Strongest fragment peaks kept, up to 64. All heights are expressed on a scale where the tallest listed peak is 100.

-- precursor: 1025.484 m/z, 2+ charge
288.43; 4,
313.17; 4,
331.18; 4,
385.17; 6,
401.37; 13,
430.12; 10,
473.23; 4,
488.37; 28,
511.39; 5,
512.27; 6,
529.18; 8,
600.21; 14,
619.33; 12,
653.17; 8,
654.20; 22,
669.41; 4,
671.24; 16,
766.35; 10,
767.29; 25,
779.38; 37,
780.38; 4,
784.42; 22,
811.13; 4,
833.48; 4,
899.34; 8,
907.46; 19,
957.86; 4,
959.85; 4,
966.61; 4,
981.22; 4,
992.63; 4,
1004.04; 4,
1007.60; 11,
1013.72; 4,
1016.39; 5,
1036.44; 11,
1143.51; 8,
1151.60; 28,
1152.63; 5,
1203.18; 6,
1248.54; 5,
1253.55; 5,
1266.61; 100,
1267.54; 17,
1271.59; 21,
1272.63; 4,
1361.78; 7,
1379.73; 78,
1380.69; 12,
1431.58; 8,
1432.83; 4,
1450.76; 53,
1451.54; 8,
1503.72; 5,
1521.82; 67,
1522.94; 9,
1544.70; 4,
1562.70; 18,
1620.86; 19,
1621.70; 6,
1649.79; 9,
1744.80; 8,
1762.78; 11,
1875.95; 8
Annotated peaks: y2 at 288.43 | y3 at 401.37 | y4 at 488.37 | y5 at 619.33 | y6 at 779.38 | y7 at 907.46 | y8 at 1036.44 | y9 at 1151.60 | y10 at 1266.61 | y11 at 1379.73 | y12 at 1450.76 | y13 at 1521.82 | y14 at 1620.86 | y14++ at 811.13 | b3 at 331.18 | b4 at 430.12 | b5 at 529.18 | b6 at 600.21 | b7 at 671.24 | b8 at 784.42 | b9 at 899.34 | b11 at 1143.51 | b12 at 1271.59 | b13 at 1431.58 | b14 at 1562.70 | b15 at 1649.79 | b16 at 1762.78 | b17 at 1875.95 | y10-H2O at 1248.54 | y11-H2O at 1361.78 | y13-H2O at 1503.72 | b3-H2O at 313.17 | b5-H2O at 511.39 | b5-NH3 at 512.27 | b7-H2O at 653.17 | b7-NH3 at 654.20 | b8-H2O at 766.35 | b8-NH3 at 767.29 | b12-H2O at 1253.55 | b14-H2O at 1544.70 | b16-H2O at 1744.80 | y6 isotope at 780.38 | y9 isotope at 1152.63 | y10 isotope at 1267.54 | b12 isotope at 1272.63 | y11 isotope at 1380.69 | y13 isotope at 1522.94
Proposed peptide: NTDVVAALDDEQC[Carbamidomethyl]MSIIR
Assignment confidence: very high, 99%
Mods: carbamidomethylation on C13 | Molecular formula: C83H140N24O32S2 | Monoisotopic mass: 2048.9507 Da | Intensity explained: 90%

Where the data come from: The sample analysed here came from Paratrimastix pyriformis. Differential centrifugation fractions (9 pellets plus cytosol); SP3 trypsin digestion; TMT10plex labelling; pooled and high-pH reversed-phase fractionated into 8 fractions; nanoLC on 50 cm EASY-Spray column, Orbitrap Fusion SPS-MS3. Enzyme: trypsin. These are CID spectra acquired on Orbitrap Fusion. Fragment tolerance: 0.5 m/z.